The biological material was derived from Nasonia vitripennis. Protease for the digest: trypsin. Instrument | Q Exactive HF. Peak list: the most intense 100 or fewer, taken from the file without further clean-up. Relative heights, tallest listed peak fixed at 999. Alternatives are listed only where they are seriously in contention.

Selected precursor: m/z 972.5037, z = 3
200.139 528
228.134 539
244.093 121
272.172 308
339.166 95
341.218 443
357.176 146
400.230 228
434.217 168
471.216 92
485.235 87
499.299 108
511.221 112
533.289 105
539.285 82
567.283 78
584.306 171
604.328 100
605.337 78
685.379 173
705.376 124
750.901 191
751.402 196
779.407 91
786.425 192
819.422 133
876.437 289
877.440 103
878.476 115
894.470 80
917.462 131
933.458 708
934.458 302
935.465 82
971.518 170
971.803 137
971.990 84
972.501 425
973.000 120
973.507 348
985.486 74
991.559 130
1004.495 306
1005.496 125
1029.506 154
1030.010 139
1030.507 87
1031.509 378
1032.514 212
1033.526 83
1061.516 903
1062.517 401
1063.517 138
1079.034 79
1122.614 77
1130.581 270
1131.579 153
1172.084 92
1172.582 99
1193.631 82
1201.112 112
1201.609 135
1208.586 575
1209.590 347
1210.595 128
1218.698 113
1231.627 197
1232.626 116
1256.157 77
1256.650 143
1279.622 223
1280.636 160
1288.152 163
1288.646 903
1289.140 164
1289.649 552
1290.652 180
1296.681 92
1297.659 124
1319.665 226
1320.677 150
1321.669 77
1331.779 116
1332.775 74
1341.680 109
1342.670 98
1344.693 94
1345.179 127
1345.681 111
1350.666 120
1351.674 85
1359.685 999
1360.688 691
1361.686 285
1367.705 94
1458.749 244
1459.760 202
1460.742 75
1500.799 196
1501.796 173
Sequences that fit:
  NLISSPLSAHVVLSM[+15.9949]AAFGAGGNTAVQMR - confident
Modifications: oxidation on M15
Error: +3.4 ppm
Matched intensity: 41%
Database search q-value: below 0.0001
Neutral mass: 2914.489 Da
Assignments: 434.217 is y3, 533.289 is y4, 604.328 is y5, 705.376 is y6, 819.422 is y7, 876.437 is y8, 933.458 is y9, 1004.495 is y10, 1061.516 is y11, 1208.586 is y12, 1279.622 is y13, 1350.666 is y14, 1201.112 is y24++, 1288.152 is y26++, 1344.693 is y27++, 228.134 is b2, 341.218 is b3, 1218.698 is b12, 1331.779 is b13, 1296.681 is b27-H2O++, 200.139 is a2, 972.501 is precursor+++, 605.337 is y5 isotope, 877.440 is y8 isotope, 934.458 is y9 isotope, 935.465 is y9 2nd isotope, 1005.496 is y10 isotope, 1062.517 is y11 isotope, 1063.517 is y11 2nd isotope, 1201.609 is y24++ isotope, 1209.590 is y12 isotope, 1210.595 is y12 2nd isotope, 1280.636 is y13 isotope, 1332.775 is b13 isotope, 1351.674 is y14 isotope